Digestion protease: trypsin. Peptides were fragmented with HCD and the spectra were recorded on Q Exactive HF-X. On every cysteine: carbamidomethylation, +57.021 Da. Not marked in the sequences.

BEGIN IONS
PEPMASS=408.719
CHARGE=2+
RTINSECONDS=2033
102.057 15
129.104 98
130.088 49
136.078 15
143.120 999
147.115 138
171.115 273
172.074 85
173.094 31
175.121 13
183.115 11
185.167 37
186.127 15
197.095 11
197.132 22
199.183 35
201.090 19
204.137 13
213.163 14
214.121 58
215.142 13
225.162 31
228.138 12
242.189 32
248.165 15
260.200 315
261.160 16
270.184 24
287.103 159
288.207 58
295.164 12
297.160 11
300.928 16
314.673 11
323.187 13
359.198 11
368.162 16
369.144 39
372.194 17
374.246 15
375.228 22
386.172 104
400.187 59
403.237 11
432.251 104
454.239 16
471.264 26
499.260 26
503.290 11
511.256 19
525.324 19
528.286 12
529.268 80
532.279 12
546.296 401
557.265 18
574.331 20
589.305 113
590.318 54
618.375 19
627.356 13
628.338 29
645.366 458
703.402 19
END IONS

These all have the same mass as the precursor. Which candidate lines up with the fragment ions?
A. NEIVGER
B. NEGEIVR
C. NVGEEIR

C
The counts of b and y ions that match are 1 for A, 1 for B and 5 for C.

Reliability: probable, 85%
Peaks accounted for:
- y1, 175.121
- y2, 288.207
- y4, 546.296
- b2, 214.121
- b4, 400.187
- y4-H2O, 528.286
- y4-NH3, 529.268
- b2-NH3, 197.095
- a2, 186.127
- a4, 372.194
- imm E, 102.057